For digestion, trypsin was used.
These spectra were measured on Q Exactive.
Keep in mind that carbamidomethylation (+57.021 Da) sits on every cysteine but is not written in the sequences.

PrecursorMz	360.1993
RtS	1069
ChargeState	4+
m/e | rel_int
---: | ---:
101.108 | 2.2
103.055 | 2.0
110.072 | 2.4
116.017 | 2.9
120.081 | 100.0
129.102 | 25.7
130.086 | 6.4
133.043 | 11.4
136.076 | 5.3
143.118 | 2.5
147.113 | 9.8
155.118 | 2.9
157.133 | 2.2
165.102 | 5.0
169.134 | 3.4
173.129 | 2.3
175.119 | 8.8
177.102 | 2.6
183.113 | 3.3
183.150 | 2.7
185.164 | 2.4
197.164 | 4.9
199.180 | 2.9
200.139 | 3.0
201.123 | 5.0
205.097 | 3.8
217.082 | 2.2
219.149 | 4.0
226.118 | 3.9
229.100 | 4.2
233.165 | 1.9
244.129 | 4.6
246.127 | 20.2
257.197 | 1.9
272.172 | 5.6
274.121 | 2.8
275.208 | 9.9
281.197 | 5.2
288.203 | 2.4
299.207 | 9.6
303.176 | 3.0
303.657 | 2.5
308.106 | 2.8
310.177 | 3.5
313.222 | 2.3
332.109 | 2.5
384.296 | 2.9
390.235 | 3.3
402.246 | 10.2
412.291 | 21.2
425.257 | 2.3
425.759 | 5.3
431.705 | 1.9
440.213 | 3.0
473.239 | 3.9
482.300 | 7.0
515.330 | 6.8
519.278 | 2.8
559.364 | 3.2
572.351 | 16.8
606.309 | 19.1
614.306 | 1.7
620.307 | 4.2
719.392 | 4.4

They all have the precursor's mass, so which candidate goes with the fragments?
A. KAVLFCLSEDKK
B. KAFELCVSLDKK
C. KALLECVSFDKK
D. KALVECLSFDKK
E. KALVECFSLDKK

Option A: KAVLFCLSEDKK.

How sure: near certain
Matched peaks: 147.113 y1; 275.208 y2; 390.235 y3; 519.278 y4; 606.309 y5; 303.657 y5++; 440.213 y7++; 200.139 b2; 299.207 b3; 412.291 b4; 559.364 b5; 719.392 b6; 129.102 y1-H2O; 130.086 y1-NH3; 257.197 y2-H2O; 431.705 y7-NH3++; 183.113 b2-NH3; 281.197 b3-H2O; 101.108 a1; 384.296 a4; 173.129 int LS-CO; 201.123 int LS; 217.082 int SE; 244.129 int DK; 246.127 int CL-CO; 274.121 int CL; 308.106 int FC; 332.109 int SED; 120.081 Imm-F; 133.043 Imm-C(cam)